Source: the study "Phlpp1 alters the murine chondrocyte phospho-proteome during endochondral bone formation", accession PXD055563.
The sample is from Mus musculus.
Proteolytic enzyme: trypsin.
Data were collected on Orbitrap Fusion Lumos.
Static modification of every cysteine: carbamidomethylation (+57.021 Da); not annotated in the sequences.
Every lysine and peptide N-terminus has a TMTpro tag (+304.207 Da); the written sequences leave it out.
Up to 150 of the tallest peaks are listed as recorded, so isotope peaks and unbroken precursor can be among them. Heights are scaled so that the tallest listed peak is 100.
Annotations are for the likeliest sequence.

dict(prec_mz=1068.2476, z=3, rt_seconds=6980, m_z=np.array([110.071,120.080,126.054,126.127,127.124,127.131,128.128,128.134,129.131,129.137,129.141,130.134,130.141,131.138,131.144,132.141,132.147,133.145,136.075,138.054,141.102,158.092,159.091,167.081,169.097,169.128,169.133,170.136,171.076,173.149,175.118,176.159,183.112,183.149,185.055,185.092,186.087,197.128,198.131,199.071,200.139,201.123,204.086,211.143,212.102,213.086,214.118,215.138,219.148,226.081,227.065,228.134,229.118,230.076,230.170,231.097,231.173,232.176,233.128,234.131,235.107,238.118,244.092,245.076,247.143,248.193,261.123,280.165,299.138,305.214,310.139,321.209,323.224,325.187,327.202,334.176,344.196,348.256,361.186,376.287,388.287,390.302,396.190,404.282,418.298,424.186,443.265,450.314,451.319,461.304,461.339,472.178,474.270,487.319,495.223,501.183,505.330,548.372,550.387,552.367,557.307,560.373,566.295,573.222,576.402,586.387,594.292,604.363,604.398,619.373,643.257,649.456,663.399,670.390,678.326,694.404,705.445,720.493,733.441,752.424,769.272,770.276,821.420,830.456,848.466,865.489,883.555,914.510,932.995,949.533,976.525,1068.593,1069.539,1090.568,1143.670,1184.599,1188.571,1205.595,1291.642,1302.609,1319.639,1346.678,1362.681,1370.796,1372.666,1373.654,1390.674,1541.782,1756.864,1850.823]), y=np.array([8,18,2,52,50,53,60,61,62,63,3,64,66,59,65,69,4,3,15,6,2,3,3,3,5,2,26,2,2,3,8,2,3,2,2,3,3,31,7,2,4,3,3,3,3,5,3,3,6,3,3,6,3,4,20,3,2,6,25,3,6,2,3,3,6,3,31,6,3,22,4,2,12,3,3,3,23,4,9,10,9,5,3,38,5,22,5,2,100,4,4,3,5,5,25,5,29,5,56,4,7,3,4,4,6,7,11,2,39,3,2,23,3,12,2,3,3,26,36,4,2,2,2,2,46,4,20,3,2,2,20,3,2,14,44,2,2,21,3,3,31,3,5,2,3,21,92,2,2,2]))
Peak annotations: 451.319 [y1], 550.387 [y2], 649.456 [y3], 720.493 [y4], 883.555 [y5], 1143.670 [y7], 1370.796 [y9], 404.282 [b1], 505.330 [b2], 604.398 [b3], 733.441 [b4], 848.466 [b5], 976.525 [b6], 1090.568 [b7], 1205.595 [b8], 1319.639 [b9], 1390.674 [b10], 487.319 [b2-18], 586.387 [b3-18], 830.456 [b5-18], 1188.571 [b8-17], 1302.609 [b9-17], 1372.666 [b10-18], 1373.654 [b10-17], 376.287 [a1], 576.402 [a3], 705.445 [a4], 1291.642 [a9], 1362.681 [a10], 141.102 [int. AP-28], 158.092 [int. NA-28], 169.097 [int. AP], 169.133 [int. PV-28], 183.112 [int. TV-18], 183.149 [int. LP-28], 186.087 [int. NA], 197.128 [int. PV], 200.139 [int. NL-28], 201.123 [int. TV], 211.143 [int. LP], 214.118 [int. VN], 219.148 [int. VF-28], 227.065 [int. ED-18], 228.134 [int. NL], 229.118 [int. VE], 230.076 [int. ND], 233.128 [int. PY-28], 235.107 [int. YA], 244.092 [int. DQ], 245.076 [int. ED], 247.143 [int. VF], 261.123 [int. PY], 325.187 [int. NLP], 327.202 [int. VNL], 334.176 [int. YAV], 344.196 [int. PVF], 361.186 [int. FVN], 424.186 [int. PYY], 443.265 [int. PVFV], 472.178 [int. QNDN], 474.270 [int. FVNL], 495.223 [int. PYYA], 557.307 [int. PVFVN], 594.292 [int. PYYAV], 670.390 [int. PVFVNL], 120.080 [immonium F], 136.075 [immonium Y], 305.214 [tag ion], 126.127 [reporter ion], 127.124 [reporter ion], 127.131 [reporter ion], 128.128 [reporter ion], 128.134 [reporter ion], 129.131 [reporter ion], 129.137 [reporter ion], 129.141 [reporter ion], 130.134 [reporter ion], 130.141 [reporter ion], 131.138 [reporter ion], 131.144 [reporter ion], 132.141 [reporter ion], 132.147 [reporter ion], 133.145 [reporter ion], 170.136 [int. PV-28 13C], 198.131 [int. PV 13C], 234.131 [int. PY-28 13C]
Sequence: VTVEDQNDNAPVFVNLPYYAVVK
Estimated confidence: 99%
Chemical formula: C135[13C]14H230N30[15N]4O43; Calculated mass: 3201.7207 Da; Precursor mass error: +0.1 ppm; Explained intensity: 88%; Bonds covered: 17 of 22; Precursor neutral mass: 3201.721 Da